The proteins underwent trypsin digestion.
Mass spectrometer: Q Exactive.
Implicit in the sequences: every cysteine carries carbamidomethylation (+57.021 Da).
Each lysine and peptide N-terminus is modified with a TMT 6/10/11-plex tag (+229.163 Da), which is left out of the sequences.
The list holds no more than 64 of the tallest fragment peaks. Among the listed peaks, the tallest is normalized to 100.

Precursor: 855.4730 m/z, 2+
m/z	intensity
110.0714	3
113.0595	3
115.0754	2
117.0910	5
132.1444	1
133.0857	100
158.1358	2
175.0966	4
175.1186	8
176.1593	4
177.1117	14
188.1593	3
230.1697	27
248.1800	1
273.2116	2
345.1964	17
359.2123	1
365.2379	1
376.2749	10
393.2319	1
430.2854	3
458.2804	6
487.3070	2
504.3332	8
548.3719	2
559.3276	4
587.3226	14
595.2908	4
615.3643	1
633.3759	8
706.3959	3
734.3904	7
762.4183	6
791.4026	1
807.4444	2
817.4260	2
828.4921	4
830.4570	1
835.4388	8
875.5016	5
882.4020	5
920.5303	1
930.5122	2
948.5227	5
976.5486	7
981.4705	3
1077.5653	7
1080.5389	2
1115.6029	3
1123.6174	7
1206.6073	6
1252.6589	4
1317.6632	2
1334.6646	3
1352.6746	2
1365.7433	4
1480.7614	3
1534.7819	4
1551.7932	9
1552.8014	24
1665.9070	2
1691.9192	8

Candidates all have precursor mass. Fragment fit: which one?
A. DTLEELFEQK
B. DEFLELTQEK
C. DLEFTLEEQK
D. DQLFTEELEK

C
Totals of matched b and y ions: 11 for A, 8 for B, 18 for C and 4 for D.

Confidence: 0.99
Annotated peaks: whole tag 230.1697, b1 345.1964, y1 376.2749, a2 430.2854, b2 458.2804, y2-NH3 487.3070, y2 504.3332, a3 559.3276, b3 587.3226, y3-H2O 615.3643, y3 633.3759, a4 706.3959, b4 734.3904, y4 762.4183, a5 807.4444, b5-H2O 817.4260, b5 835.4388, y5 875.5016, a6 920.5303, b6-H2O 930.5122, b6 948.5227, y6 976.5486, b7 1077.5653, y7 1123.6174, b8 1206.6073, y8 1252.6589, b9 1334.6646, y9 1365.7433